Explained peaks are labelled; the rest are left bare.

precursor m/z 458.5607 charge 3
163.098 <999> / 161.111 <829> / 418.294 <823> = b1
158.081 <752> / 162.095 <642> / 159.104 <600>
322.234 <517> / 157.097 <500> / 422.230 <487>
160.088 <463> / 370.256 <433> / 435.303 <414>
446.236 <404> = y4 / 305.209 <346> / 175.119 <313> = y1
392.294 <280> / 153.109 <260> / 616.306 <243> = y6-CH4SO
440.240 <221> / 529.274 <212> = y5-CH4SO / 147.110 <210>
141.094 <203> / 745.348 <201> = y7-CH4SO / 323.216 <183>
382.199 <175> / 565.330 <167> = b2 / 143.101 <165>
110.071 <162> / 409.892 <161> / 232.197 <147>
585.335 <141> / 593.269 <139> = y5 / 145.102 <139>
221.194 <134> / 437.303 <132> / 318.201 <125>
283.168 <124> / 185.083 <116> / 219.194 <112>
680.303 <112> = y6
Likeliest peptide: (itraq8)-LM(ox)ESM(ox)GVDR (confidence 0.99)
Formula: C48[13C]7H96N15[15N]O20S2
Monoisotopic mass: 1372.6633 Da
Mass error: -2.2 ppm
Protein's organism: Phaeodactylum tricornutum
Precursor neutral mass: 1372.660 Da
Order not shown by the fragments: G6-D8

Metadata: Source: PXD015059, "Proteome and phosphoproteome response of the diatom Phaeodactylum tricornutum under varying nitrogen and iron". The specimen is from Phaeodactylum tricornutum. Experimental condition: material: cells. Digestion was done with trypsin. Measured on LTQ Orbitrap Velos.